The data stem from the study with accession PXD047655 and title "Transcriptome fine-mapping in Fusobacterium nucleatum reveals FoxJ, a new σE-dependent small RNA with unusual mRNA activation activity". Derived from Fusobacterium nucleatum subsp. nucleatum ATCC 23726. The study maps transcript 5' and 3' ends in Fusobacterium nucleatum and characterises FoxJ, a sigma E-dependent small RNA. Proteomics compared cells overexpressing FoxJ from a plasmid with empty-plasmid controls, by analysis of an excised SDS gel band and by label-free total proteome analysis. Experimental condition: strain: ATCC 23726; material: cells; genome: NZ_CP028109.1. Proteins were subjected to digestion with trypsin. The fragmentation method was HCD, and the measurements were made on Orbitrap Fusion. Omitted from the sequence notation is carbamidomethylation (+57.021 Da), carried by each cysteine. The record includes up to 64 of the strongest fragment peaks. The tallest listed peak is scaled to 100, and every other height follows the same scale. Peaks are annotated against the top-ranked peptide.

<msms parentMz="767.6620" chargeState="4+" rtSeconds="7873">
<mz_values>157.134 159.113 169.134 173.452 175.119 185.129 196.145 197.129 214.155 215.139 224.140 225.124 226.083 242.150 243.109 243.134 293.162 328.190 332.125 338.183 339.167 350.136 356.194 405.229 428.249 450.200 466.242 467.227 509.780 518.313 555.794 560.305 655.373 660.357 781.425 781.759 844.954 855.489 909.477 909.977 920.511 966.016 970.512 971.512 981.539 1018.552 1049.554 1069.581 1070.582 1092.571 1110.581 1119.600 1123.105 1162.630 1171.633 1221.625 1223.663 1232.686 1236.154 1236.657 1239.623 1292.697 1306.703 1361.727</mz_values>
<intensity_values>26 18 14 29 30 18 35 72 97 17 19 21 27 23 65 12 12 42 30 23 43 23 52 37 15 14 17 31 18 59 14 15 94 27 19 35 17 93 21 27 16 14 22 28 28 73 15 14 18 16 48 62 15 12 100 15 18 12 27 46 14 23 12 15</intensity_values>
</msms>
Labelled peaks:
ion	m/z
y1	175.12
internal LT-H2O	197.13
a2	214.16
internal LT	215.14
b2-H2O	224.14
b2-NH3	225.12
b2	242.15
internal NQ	243.11
internal IE	243.13
y5++	328.19
b3-H2O	338.18
b3-NH3	339.17
b3	356.19
y3	405.23
y7++	428.25
b4-H2O	466.24
b4-NH3	467.23
y8++	509.78
y4	518.31
y9++	560.31
y5	655.37
y20+++	781.43
y20+++ M+1	781.76
b15-H2O++	844.95
y7	855.49
b16-H2O++	909.48
b16-H2O++ M+1	909.98
b17-H2O++	966.02
y8	1018.55
y18-H2O++	1070.58
y9	1119.60
y19++	1123.11
y20-H2O++	1162.63
y20++	1171.63
y10	1232.69
y21++	1236.15
y21++ M+1	1236.66
y22++	1292.70
y11	1361.73
Leading candidate: QINQIEPSLIRVEADELTYSLHIMVR (99%)
Formula: C135H223N37O42S | Cleavages seen: 15 of 25 | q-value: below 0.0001 | Species: Fusobacterium nucleatum | Measured neutral mass: 3066.619 Da | Stretches of unproven order: Q1-I2, S8-D15, S20-L21, M24-V25